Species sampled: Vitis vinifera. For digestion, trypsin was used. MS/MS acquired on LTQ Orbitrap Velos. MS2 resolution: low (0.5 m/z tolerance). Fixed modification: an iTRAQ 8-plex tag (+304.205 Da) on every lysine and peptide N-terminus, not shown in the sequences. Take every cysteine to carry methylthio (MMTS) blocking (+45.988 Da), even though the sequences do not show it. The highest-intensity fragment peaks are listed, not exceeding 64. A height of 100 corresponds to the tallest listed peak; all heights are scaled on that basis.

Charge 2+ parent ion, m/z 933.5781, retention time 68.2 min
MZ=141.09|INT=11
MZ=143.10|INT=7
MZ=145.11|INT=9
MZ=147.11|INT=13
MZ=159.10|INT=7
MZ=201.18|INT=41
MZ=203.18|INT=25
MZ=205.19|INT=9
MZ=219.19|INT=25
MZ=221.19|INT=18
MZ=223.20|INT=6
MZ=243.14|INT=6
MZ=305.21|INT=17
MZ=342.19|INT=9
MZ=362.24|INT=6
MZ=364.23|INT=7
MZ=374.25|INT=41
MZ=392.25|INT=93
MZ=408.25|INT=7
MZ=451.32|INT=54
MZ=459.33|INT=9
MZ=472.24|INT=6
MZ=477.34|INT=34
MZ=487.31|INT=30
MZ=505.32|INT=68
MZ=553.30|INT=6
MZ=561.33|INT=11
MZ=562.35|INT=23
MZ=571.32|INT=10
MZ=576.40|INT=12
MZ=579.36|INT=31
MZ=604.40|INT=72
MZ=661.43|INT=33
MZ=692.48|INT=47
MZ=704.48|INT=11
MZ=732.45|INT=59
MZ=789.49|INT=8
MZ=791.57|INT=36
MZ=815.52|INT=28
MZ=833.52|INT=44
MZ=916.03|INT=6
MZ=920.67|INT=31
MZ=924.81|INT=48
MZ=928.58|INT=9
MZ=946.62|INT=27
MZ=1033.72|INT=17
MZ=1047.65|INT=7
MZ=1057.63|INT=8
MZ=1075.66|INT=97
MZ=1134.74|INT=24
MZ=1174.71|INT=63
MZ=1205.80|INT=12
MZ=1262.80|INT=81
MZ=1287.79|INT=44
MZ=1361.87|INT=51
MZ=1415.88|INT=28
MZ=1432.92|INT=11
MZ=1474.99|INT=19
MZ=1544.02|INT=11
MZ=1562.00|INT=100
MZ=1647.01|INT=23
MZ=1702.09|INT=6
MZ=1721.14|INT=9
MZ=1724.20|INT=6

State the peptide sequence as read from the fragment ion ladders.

Precursor at m/z 933.5781 and 2+, hence neutral mass 1865.142 Da.

Stepping through the y ions from the C-terminus, beginning from water plus a proton (19.018):
y1 451.32: +432.30 = K(+304.21)
y2 579.36: +128.04 = Q
y3 692.48: +113.12 = L/I
y4 791.57: +99.09 = V
y5 920.67: +129.10 = E
y6 1033.72: +113.05 = L/I
y7 1134.74: +101.02 = T
y8 1205.80: +71.06 = A
y9 1262.80: +57.00 = G
y10 1361.87: +99.07 = V
y11 1474.99: +113.12 = L/I
From the last y ion to the intact peptide (MH+): 391.16 = S with the terminal +304.21

Reading from the N-terminal end, the b series starts at a proton (1.007):
b1 392.25: +391.24 = S with the terminal +304.21
b2 505.32: +113.07 = L/I
b3 604.40: +99.08 = V
b4 661.43: +57.03 = G
b5 732.45: +71.02 = A
b6 833.52: +101.07 = T
b7 946.62: +113.10 = L/I
b8 1075.66: +129.04 = E
b9 1174.71: +99.05 = V
b10 1287.79: +113.08 = L/I
b11 1415.88: +128.09 = Q
From the end of the b ladder to the whole peptide (MH+, less water): 432.26 = K(+304.21)

We match the spectrum to SIVGATLEVIQK, calculated mass 1865.145 Da. The mass differences alone cannot distinguish L from I.

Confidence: high, 99%
Annotated peaks: 1075.66 -> b8 | 392.25 -> b1 | 1262.80 -> y9 | 604.40 -> b3 | 505.32 -> b2 | 1174.71 -> b9 | 732.45 -> b5 | 451.32 -> y1 | 1361.87 -> y10 | 924.81 -> precursor-H2O^2+ | 692.48 -> y3 | 833.52 -> b6 | 1287.79 -> b10 | 791.57 -> y4 | 477.34 -> a2 | 661.43 -> b4 | 579.36 -> y2 | 920.67 -> y5 | 487.31 -> b2-H2O | 815.52 -> b6-H2O | 1415.88 -> b11 | 946.62 -> b7 | 1134.74 -> y7 | 562.35 -> y2-NH3 | 1474.99 -> y11 | 1033.72 -> y6 | 576.40 -> a3 | 1205.80 -> y8 | 704.48 -> a5 | 561.33 -> y2-H2O | 928.58 -> b7-H2O | 1057.63 -> b8-H2O | 1047.65 -> a8 | 364.23 -> a1